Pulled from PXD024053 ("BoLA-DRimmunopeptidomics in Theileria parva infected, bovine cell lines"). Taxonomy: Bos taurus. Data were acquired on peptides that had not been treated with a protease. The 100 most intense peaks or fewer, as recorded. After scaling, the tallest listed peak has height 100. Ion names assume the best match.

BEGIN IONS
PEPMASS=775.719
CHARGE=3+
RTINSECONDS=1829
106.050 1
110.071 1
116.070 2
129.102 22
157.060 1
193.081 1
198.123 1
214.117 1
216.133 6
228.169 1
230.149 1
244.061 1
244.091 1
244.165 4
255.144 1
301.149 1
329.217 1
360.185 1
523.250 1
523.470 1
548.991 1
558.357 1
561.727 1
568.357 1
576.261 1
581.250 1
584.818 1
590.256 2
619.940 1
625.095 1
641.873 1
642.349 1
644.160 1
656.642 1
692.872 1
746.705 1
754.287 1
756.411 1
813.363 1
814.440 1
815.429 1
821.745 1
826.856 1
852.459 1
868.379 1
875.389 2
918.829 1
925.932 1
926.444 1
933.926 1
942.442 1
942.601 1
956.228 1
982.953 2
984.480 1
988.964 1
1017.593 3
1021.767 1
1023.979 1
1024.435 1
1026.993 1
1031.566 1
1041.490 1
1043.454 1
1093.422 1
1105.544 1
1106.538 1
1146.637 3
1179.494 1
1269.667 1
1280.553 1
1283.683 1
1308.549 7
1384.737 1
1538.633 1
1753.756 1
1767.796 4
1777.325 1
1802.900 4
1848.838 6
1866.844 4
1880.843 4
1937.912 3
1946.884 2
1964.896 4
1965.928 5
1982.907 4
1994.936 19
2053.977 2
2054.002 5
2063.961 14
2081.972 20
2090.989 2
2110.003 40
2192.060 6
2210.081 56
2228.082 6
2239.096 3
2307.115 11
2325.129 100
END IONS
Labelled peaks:
* 110.071 = H immonium
* 116.070 = y1
* 198.123 = b2-18
* 216.133 = b2
* 228.169 = internal VK
* 230.149 = internal TK
* 244.165 = y2
* 255.144 = b3-18
* 329.217 = internal VTK
* 360.185 = b4
* 523.250 = b5
* 581.250 = b11-18^2+
* 590.256 = b11^2+
* 642.349 = y12^2+
* 692.872 = y13^2+
* 746.705 = y21^3+
* 826.856 = b16^2+
* 868.379 = b17-18^2+
* 982.953 = b19-18^2+
* 1017.593 = y10
* 1024.435 = b10-18
* 1026.993 = y19^2+
* 1041.490 = b20^2+
* 1105.544 = b21^2+
* 1146.637 = y11
* 1280.553 = a12
* 1283.683 = y12
* 1308.549 = b12
* 1384.737 = y13
* 1753.756 = b17
* 1802.900 = y17
* 1964.896 = b19-18
* 1982.907 = b19
* 2053.977 = a20
* 2063.961 = b20-18
* 2081.972 = b20
* 2110.003 = y20
* 2192.060 = b21-18
* 2210.081 = b21
* 2325.129 = parent
Proposed peptide: SKGSYSCEVTHEGSTVTKTVKP (90%)
Bonds covered: 14 of 21
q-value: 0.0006
Measured neutral mass: 2324.135 Da
Order not shown by the fragments: S6-V9, G13-V16, K18-T19